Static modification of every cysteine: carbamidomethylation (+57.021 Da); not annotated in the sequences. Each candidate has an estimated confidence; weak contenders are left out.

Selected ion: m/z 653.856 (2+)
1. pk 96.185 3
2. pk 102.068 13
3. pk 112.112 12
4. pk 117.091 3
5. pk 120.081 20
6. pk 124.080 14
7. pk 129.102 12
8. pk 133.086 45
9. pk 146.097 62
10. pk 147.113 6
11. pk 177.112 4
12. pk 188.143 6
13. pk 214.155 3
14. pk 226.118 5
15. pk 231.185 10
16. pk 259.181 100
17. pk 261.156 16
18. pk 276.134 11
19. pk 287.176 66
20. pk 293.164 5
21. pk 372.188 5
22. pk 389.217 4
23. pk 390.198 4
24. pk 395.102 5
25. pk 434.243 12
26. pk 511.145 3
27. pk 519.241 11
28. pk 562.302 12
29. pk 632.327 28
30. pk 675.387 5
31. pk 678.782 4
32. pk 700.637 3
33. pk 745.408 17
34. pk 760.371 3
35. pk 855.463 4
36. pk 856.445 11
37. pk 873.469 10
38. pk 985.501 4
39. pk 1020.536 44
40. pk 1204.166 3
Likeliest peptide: [+26.0157]-IFFQILEENK [85%]
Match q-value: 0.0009 | From protein: Slr0238 protein (slr0238, P72692) | Position in protein: 84-93
Annotated peaks:
ion	m/z
a(1)+	112.112
F immonium	120.081
y(1)-H2O+	129.102
y(1)+	147.113
a(2)+	259.181
y(2)+	261.156
int FQ	276.134
b(2)+	287.176
y(3)-H2O+	372.188
int FQI	389.217
y(3)+	390.198
b(3)+	434.243
y(4)+	519.241
b(4)+	562.302
y(5)+	632.327
b(5)+	675.387
y(6)+	745.408
y(7)-H2O+	855.463
y(7)-NH3+	856.445
y(7)+	873.469
y(8)+	1020.536

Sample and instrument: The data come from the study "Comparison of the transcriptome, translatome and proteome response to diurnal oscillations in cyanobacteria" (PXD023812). Sample origin: Synechocystis sp. PCC 6803 substr. GT-I. Experimental condition: strain: PCC 6803 substrain GT-I; material: cells; medium: BG-11; setting: turbidostat photobioreactor, artificial day-night light regime, 7% CO2. The proteins had been digested by trypsin. Which instrument and fragmentation? Q Exactive HF and HCD.